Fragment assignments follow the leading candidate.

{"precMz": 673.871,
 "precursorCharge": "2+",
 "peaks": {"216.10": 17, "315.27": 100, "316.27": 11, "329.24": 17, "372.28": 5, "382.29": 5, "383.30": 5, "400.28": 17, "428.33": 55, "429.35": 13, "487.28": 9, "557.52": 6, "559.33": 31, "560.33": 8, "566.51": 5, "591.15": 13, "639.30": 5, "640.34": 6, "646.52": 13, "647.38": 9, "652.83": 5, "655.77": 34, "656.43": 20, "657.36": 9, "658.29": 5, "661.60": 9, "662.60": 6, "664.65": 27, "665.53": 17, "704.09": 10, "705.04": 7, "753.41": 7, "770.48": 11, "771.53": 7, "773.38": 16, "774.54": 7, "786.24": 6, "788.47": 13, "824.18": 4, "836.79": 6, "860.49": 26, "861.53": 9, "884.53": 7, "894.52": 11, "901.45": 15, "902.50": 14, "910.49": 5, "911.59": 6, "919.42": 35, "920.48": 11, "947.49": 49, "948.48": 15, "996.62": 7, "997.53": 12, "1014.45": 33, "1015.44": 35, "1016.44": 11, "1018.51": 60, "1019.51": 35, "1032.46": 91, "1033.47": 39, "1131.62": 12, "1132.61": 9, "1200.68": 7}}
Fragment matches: b2 (216.10) | y3 (315.27) | b3 (329.24) | a4 (372.28) | b4-H2O (382.29) | b4-NH3 (383.30) | b4 (400.28) | y4 (428.33) | y4 iso1 (429.35) | b5 (487.28) | y11-H2O++ (557.52) | y5 (559.33) | y5 iso1 (560.33) | y11++ (566.51) | b8-H2O (770.48) | y7 (773.38) | y7 iso1 (774.54) | b8 (788.47) | y8 (860.49) | y8 iso1 (861.53) | b9-H2O (901.45) | b9 (919.42) | b9 iso1 (920.48) | y9 (947.49) | y9 iso1 (948.48) | b10-H2O (1014.45) | y10 (1018.51) | y10 iso1 (1019.51) | b10 (1032.46) | b10 iso1 (1033.47) | y11 (1131.62) | y11 iso1 (1132.61) | b12 (1200.68)
Best hit: TNIASSTIMIPAK [almost certain, 99%]
Monoisotopic mass: 1345.7275 Da
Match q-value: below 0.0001
Precursor neutral mass: 1345.727 Da
Order not shown by the fragments: T1-N2, T7-I8, P11-A12

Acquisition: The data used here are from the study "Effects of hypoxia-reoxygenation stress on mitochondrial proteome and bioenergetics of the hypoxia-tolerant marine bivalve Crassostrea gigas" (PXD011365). The sample derives from Magallana gigas. Protein digestion was performed with trypsin. Fragment masses are of low resolution, good to about 0.5 m/z.